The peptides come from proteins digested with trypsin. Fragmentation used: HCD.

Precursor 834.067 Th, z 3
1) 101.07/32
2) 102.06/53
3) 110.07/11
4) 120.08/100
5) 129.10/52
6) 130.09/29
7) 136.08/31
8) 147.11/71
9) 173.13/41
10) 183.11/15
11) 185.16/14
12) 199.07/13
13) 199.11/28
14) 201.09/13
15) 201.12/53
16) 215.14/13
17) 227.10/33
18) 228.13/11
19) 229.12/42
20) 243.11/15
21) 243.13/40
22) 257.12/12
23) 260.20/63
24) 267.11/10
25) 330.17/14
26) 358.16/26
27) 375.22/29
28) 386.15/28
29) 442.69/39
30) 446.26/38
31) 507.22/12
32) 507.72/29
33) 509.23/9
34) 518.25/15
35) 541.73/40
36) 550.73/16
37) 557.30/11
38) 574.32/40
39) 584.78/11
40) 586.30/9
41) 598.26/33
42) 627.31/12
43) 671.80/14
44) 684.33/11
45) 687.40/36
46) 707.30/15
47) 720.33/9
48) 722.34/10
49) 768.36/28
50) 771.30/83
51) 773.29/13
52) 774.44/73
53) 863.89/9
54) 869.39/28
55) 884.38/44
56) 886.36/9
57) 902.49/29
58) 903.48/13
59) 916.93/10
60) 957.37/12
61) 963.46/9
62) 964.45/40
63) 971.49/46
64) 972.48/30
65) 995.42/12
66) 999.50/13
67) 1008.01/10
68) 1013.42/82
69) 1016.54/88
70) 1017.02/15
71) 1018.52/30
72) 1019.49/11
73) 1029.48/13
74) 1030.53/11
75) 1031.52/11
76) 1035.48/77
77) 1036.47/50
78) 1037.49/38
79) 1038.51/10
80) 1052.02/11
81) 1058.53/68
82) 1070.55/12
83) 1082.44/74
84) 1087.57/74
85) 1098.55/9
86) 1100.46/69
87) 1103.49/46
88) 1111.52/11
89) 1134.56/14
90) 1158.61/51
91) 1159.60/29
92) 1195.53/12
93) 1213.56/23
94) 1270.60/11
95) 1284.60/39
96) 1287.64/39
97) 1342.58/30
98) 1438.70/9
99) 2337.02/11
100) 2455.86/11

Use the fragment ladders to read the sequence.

For precursor m/z 834.067 and charge 3+: neutral mass 2499.179 Da.

The y-ion series, read from the C-terminus, with a start of 19.018 (water plus a proton):
y1 147.11: +128.09 = K
y2 260.20: +113.09 = L/I
y3 375.22: +115.02 = D
y4 446.26: +71.04 = A
y5 574.32: +128.06 = Q
y6 687.40: +113.08 = L/I
y7 774.44: +87.04 = S
y8 902.49: +128.05 = Q
y9 1016.54: +114.05 = N
y10 1087.57: +71.03 = A
y11 1158.61: +71.04 = A
From the final y ion to the full peptide (MH+): 1341.58 = a gap, not read here

b series, read from the N-terminus, starting from a proton (1.007):
b2 267.11: +266.10 = a gap that may be E + H (this step gives no order)
b4 509.23: +242.12 = a gap that may be E + L/I, or K + N, or N + Q (this step gives no order)
b6 771.30: +262.07 = a gap that may be D + M(+15.99), or M + M (this step gives no order)
b7 884.38: +113.08 = L/I
b8 1013.42: +129.04 = E
b9 1100.46: +87.04 = S
b11 1342.58: +242.12 = a gap that may be E + L/I, or K + N, or N + Q (this step gives no order)

Sequence with mass gaps: (266.10 Da)(242.12 Da)(262.07 Da)LES(242.12 Da)AANQSLQADLK. L stands for leucine or isoleucine, which have the same mass.

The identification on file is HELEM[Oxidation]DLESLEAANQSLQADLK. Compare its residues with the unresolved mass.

HE accounts for the 266.10 gap (calc. 266.102).
LE accounts for the 242.12 gap (calc. 242.127).
M[Oxidation]D accounts for the 262.07 gap (calc. 262.062).
LE accounts for the 242.12 gap (calc. 242.127).
Its calculated mass is 2499.180 Da, and the precursor gives 2499.179.

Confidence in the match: confident
Interpreted peaks: 1016.54 (y(9)); 771.30 (b(6)); 1013.42 (b(8)); 1082.44 (b(9)-H2O); 1087.57 (y(10)); 774.44 (y(7)); 147.11 (y(1)); 1100.46 (b(9)); 260.20 (y(2)); 201.12 (int SL); 102.06 (imm E); 129.10 (y(1)-H2O); 1158.61 (y(11)); 884.38 (b(7)); 229.12 (int DL); 173.13 (int SL-CO); 243.13 (int EL); 541.73 (b(9)-H2O^2+); 574.32 (y(5)); 442.69 (b(7)^2+); 446.26 (y(4)); 687.40 (y(6)); 598.26 (b(10)-H2O^2+); 101.07 (imm Q); 1342.58 (b(11)); 130.09 (y(1)-NH3); 902.49 (y(8)); 375.22 (y(3)); 386.15 (b(6)^2+); 358.16 (int DLE); 550.73 (b(9)^2+); 707.30 (b(6)-CH4SO); 243.11 (int NQ); 183.11 (int SL-H2O); 671.80 (b(11)^2+); 330.17 (int LES); 201.09 (int EA); 999.50 (y(9)-NH3); 215.14 (int EL-CO); 257.12 (int AAN); 507.22 (b(8)^2+); 1070.55 (y(10)-NH3); 1195.53 (b(10)-H2O); 110.07 (imm H); 557.30 (y(5)-NH3); 267.11 (b(2)); 863.89 (b(15)^2+); 509.23 (b(4))